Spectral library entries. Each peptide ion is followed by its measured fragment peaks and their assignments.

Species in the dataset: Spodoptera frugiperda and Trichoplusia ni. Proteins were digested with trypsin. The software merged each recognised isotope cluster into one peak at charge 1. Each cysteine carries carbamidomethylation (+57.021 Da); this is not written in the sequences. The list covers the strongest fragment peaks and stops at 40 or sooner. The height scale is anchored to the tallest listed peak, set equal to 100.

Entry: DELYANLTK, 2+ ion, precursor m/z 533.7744
129.103	2	y(1)-H2O+
136.076	7	imm(Y)
147.113	4	y(1)+
181.061	11	?
185.056	2	?
186.087	3	AN internal
199.072	9	?
204.135	6	?
215.138	2	LT internal
217.082	61	a(2)+
235.108	2	YA internal
245.077	79	b(2)+
248.161	12	y(2)+
249.160	8	LY-CO internal
277.154	4	LY internal
299.172	3	ANL internal
312.154	3	?
319.162	10	?
349.151	12	YAN internal
355.197	2	y(6)++
358.161	11	b(3)+
361.245	7	y(3)+
400.219	2	ANLT internal
420.209	4	?
434.242	4	?
458.260	3	y(4)-NH3+
462.236	8	LYAN internal
475.288	14	y(4)+
515.282	3	?
529.300	3	y(5)-NH3+
545.272	2	?
546.326	51	y(5)+
563.283	4	?
575.321	3	?
691.379	3	y(6)-H2O+
692.365	3	y(6)-NH3+
709.389	100	y(6)+
713.291	3	?
738.451	4	?
822.473	66	y(7)+
How sure: confident

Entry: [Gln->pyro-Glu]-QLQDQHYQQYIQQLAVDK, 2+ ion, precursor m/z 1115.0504
129.102	6	y(1)-H2O+
136.076	12	imm(Y)
147.113	17	y(1)+
242.150	12	LQ internal
257.125	13	QQ internal
262.140	45	y(2)+
353.184	25	b(3)+
361.207	22	y(3)+
370.210	11	IQQ internal
432.245	45	y(4)+
468.211	10	b(4)+
545.331	20	y(5)+
656.362	6	y(6)-NH3+
673.389	11	y(6)+
705.330	22	a(6)+
715.332	6	?
733.323	62	b(6)+
801.454	19	y(7)+
868.413	9	?
872.943	11	y(14)-NH3++
896.391	47	b(7)+
914.531	13	y(8)+
1024.442	49	b(8)+
1041.474	5	?
1077.592	11	y(9)+
1135.483	6	b(9)-NH3+
1152.509	100	b(9)+
1298.543	6	b(10)-NH3+
1315.568	85	b(10)+
1315.581	18	?
1333.713	16	y(11)+
1411.627	5	b(11)-NH3+
1428.650	74	b(11)+
1496.762	17	y(12)+
1556.693	23	b(12)+
1557.719	17	?
1684.741	10	?
1684.771	23	b(13)+
1869.867	6	?
2212.075	28	?
How sure: confident

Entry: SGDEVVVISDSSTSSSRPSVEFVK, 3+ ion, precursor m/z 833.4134
147.113	11	y(1)+
171.149	7	VV-CO internal
185.165	7	?
199.144	11	VV internal
245.077	13	DE internal
246.182	8	y(2)+
260.088	26	b(3)+
344.146	10	DEV internal
361.136	6	a(4)+
371.120	13	b(4)-H2O+
389.130	31	b(4)+
393.250	9	y(3)+
443.176	12	?
460.205	15	a(5)+
470.189	13	b(5)-H2O+
488.199	27	b(5)+
542.247	6	?
559.271	7	a(6)+
569.257	7	b(6)-H2O+
587.268	19	b(6)+
686.336	7	b(7)+
805.446	8	y(7)+
1135.614	7	y(10)+
1222.647	11	y(11)+
1307.572	12	?
1323.686	13	y(12)+
1410.724	15	y(13)+
1420.665	8	?
1454.644	9	?
1497.756	41	y(14)+
1553.708	8	?
1612.784	24	y(15)+
1666.794	12	?
1699.814	100	y(16)+
1765.863	6	?
1794.895	7	y(17)-H2O+
1812.900	92	y(17)+
1911.968	78	y(18)+
2011.037	72	y(19)+
2111.103	7	?
How sure: confident

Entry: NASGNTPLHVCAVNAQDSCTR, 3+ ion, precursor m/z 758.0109
141.066	13	?
149.045	17	?
158.093	36	a(2)+
167.056	8	?
178.237	18	?
186.088	22	b(2)+
221.084	14	?
225.042	14	?
239.096	24	?
262.152	5	?
281.051	35	?
295.101	5	?
299.062	100	?
341.019	21	?
355.070	42	?
359.029	63	?
415.036	50	?
429.088	41	?
503.107	27	?
523.230	25	y(4)+
638.256	14	y(5)+
766.315	11	y(6)+
837.350	24	y(7)+
864.905	15	?
951.396	35	y(8)+
1000.464	15	y(18)++
1000.951	5	?
1001.487	6	?
1034.940	6	?
1035.968	5	?
1050.471	12	y(9)+
1121.500	12	y(10)+
1136.160	4	?
1281.523	25	y(11)+
1282.546	19	?
1380.599	32	y(12)+
1382.591	6	?
1517.639	6	?
1517.663	17	y(13)+
2086.952	52	y(19)+
How sure: confident

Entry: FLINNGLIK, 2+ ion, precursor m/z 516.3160
120.081	49	imm(F)
139.087	8	?
147.114	5	y(1)+
175.090	12	?
185.165	17	?
187.090	29	?
201.087	30	?
203.085	11	?
215.084	16	?
233.165	68	a(2)+
237.134	10	?
261.160	21	b(2)+
286.121	11	?
294.170	9	?
295.140	5	?
306.156	26	?
313.150	11	?
332.128	10	?
377.234	8	?
399.199	11	INNG internal
405.225	29	?
419.239	22	?
504.293	12	?
518.307	8	?
587.332	79	?
591.327	10	?
602.328	8	b(5)+
619.318	22	?
647.352	5	?
658.387	44	y(6)+
700.415	33	?
718.383	40	?
771.474	100	y(7)+
789.419	8	?
811.443	5	?
817.461	10	?
818.464	13	?
884.559	18	y(8)+
900.496	46	?
918.457	5	?
How sure: confident